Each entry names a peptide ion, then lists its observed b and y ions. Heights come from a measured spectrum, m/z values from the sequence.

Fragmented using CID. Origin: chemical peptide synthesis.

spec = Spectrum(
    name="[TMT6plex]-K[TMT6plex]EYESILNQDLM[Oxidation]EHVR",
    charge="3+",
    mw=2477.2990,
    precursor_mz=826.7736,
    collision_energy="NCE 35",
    mzs=[411.246,504.792,522.251,540.289,548.308,587.428,604.850,661.392,687.324,692.356,716.471,718.414,735.872,782.443,800.408,839.956,896.498,915.435,1008.577,1034.537,1043.494,1095.609,1152.601,1157.537,1208.693,1270.621],
    intensities=[8,33,8,17,58,8,33,75,17,8,17,50,8,50,100,58,25,17,8,17,17,17,25,17,17,8],
    ann=["y3","b4^2","y8^2","y4","b5^2","b1","b6^2","b7^2","y5","y11^2","b2","b8^2","y12^2","b9^2","y6","b10^2","b11^2","y7","b4","b13^2","y8","b5","b15^2","y9","b6","y10"]
)

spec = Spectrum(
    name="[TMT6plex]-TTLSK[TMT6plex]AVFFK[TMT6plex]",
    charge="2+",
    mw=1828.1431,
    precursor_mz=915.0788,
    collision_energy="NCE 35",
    mzs=[331.218,376.276,420.763,432.266,495.323,523.344,530.842,545.350,580.376,599.392,632.382,642.908,653.910,670.413,699.450,727.445,749.974,769.481,840.518,989.640,1060.677,1159.745,1197.776,1284.808,1306.813,1397.892,1453.882,1498.940],
    intensities=[9,62,1,18,5,56,20,20,27,11,16,31,23,100,21,25,50,49,74,46,67,94,21,43,52,14,37,16],
    ann=["b1","y1","y5^2","b2","b5^2","y2","b6^2","b3","b7^2","y6^2","b4","y7^2","b8^2","y3","y8^2","b9^2","y9^2","y4","y5","b5","b6","b7","y6","y7","b8","y8","b9","y9"]
)

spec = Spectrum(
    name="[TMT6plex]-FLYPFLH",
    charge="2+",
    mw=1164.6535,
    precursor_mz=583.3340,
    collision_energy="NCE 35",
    mzs=[269.161,377.239,395.218,416.229,490.323,513.282,653.386,676.345,750.439,789.429,897.507,1010.591],
    intensities=[12,3,2,3,9,20,37,3,2,1,36,100],
    ann=["y2","b1","y6^2","y3","b2","y4","b3","y5","b4","y6","b5","b6"]
)